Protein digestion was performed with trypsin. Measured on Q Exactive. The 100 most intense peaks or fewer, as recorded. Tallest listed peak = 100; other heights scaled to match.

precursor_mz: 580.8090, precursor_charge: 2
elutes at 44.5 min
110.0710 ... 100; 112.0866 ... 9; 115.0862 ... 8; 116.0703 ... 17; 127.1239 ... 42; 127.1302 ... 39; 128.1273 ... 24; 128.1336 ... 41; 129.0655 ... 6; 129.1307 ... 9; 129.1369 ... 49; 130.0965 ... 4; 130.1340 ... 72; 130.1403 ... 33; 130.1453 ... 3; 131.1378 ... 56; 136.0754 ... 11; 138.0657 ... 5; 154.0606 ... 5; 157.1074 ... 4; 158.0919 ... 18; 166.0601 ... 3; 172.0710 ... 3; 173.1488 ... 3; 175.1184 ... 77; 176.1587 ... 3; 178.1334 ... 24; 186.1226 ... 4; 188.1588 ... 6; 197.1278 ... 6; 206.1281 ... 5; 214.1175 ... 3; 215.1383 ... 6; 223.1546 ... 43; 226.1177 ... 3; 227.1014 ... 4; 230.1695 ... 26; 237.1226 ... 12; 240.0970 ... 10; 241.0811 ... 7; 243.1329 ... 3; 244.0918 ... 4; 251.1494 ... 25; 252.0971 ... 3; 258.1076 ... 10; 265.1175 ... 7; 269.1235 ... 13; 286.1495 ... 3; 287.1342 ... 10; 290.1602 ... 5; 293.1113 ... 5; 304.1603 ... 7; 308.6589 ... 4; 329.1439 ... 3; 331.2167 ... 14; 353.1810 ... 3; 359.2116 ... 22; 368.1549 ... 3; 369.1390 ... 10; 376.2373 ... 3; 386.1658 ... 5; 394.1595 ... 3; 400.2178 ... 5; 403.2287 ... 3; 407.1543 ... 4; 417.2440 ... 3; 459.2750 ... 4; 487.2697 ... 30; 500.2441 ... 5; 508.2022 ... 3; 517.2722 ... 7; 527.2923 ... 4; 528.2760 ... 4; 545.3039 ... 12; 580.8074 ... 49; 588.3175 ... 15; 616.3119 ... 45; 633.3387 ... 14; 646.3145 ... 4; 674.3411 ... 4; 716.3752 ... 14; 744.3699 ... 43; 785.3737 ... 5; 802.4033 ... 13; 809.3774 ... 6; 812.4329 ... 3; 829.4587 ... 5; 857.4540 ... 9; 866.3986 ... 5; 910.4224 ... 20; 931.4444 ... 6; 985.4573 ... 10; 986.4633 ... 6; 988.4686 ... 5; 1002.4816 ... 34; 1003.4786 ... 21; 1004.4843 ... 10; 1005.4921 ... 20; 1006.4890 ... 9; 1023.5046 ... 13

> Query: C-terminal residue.
It is arginine (R).

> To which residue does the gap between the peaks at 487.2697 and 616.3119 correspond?
It works out to 129.0422, which fits glutamate (E) (residue mass 129.0426).

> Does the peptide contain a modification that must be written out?
Yes. To report: a TMT 6/10/11-plex tag on the N-terminus.

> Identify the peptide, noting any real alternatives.
[+229.1629]-EQEQLER
Confidence: secure, 99%

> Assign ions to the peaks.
{"175.1184": "y1", "304.1603": "y2", "417.2440": "y3", "545.3039": "y4", "674.3411": "y5", "802.4033": "y6", "359.2116": "b1", "487.2697": "b2", "616.3119": "b3", "744.3699": "b4", "857.4540": "b5", "157.1074": "y1-H2O", "158.0919": "y1-NH3", "286.1495": "y2-H2O", "287.1342": "y2-NH3", "400.2178": "y3-NH3", "527.2923": "y4-H2O", "528.2760": "y4-NH3", "785.3737": "y6-NH3", "331.2167": "a1", "459.2750": "a2", "588.3175": "a3", "716.3752": "a4", "829.4587": "a5", "580.8074": "p^2", "368.1549": "internal-QEQ-H2O", "386.1658": "internal-QEQ", "112.0866": "Imm-R-NH3", "230.1695": "cleaved tag", "127.1239": "reporter ion", "127.1302": "reporter ion", "128.1273": "reporter ion", "128.1336": "reporter ion", "129.1307": "reporter ion", "129.1369": "reporter ion", "130.1340": "reporter ion", "130.1403": "reporter ion", "130.1453": "reporter ion", "131.1378": "reporter ion"}

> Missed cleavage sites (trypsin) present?
The peptide contains none.

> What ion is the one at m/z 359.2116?
m/z 359.2116 = b1; the first residue (E), charge 1+.

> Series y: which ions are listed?
y1, y2, y3, y4, y5 and y6.